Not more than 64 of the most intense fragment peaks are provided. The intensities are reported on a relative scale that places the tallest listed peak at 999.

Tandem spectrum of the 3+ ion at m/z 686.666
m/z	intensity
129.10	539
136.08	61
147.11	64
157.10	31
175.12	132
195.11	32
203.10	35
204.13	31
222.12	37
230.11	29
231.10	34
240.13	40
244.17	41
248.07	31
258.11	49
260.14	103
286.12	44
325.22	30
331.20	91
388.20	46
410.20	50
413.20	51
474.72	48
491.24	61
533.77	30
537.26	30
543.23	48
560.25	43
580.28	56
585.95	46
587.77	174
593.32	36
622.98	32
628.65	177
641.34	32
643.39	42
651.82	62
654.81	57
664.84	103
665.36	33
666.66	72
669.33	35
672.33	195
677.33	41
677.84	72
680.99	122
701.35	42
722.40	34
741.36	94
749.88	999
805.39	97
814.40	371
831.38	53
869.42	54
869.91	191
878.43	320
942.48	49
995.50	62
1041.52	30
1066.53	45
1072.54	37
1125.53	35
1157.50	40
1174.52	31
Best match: [Carbamyl]-MKQEPVKPEEGRDMANR - 99%
Matched intensity: 59%
Source protein: Transforming protein RhoA (RHOA, P61586)
Residues: 134-150
Organism: Homo sapiens
Measured neutral mass: 2056.976 Da
Explained peaks: 175.12 [y1+]; 230.11 [internal QE-CO]; 258.11 [internal QE]; 286.12 [b2-NH3+]; 325.22 [internal PVK]; 410.20 [y7++]; 413.20 [b3-H2O+]; 474.72 [y8++]; 491.24 [y4+]; 543.23 [b4-NH3+]; 560.25 [b4+]; 585.95 [y15+++]; 587.77 [y10++]; 628.65 [y16+++]; 651.82 [y11++]; 680.99 [p-NH3+++]; 701.35 [y12++]; 741.36 [y13-NH3++]; 749.88 [y13++]; 805.39 [y14-H2O++]; 814.40 [y14++]; 869.42 [y15-H2O++]; 869.91 [y15-NH3++]; 878.43 [y15++]; 942.48 [y16++]; 1157.50 [y10-NH3+]; 1174.52 [y10+]

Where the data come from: Organism(s): Homo sapiens. Sample details: clinical group: histologically normal; time: adult; material: natural killer cells; extract: basic reversed-phase peptide fractionation; method: basic reversed-phase fractionation, LTQ Orbitrap Elite; fraction: 02. The digestion used trypsin. Fragmentation = HCD.